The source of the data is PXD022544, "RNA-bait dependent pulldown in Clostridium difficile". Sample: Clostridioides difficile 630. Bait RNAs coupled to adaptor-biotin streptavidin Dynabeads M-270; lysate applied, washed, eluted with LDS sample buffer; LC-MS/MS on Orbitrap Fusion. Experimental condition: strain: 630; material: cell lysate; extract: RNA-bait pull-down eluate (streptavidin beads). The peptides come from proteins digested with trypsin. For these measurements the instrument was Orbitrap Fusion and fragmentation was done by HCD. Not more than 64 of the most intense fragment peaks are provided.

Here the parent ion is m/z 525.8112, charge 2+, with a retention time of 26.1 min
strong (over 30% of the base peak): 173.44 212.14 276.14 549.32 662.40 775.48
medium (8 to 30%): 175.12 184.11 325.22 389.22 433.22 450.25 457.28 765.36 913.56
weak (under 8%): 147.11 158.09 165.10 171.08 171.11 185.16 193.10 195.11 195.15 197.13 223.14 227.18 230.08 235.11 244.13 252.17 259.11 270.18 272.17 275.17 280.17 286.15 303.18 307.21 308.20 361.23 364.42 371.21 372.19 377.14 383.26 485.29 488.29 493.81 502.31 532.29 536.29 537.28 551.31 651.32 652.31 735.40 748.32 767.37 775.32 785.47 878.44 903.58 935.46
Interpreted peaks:
175.12: y1 +R
303.18: y3 +GA
450.25: y4 +F
549.32: y5 +V
662.40: y6 +L
775.48: y7 +I
903.58: y8 +K
276.14: b2 +M(ox)K
389.22: b3 +I
502.31: b4 +L
158.09: y1-NH3
286.15: y3-NH3
433.22: y4-NH3
532.29: y5-NH3
212.14: b2-CH4SO
259.11: b2-NH3
325.22: b3-CH4SO
371.21: b3-H2O
372.19: b3-NH3
361.23: a3
493.81: p-CH4SO²⁺
227.18: internal IL
Shortlist: {"M(ox)KILVFGAR": "99%"}
Mods: oxidation on M1
Formula: C48H83N13O11S
Cleavages seen: 7 of 8
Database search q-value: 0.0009
Order not fixed by the main ion series: G7-A8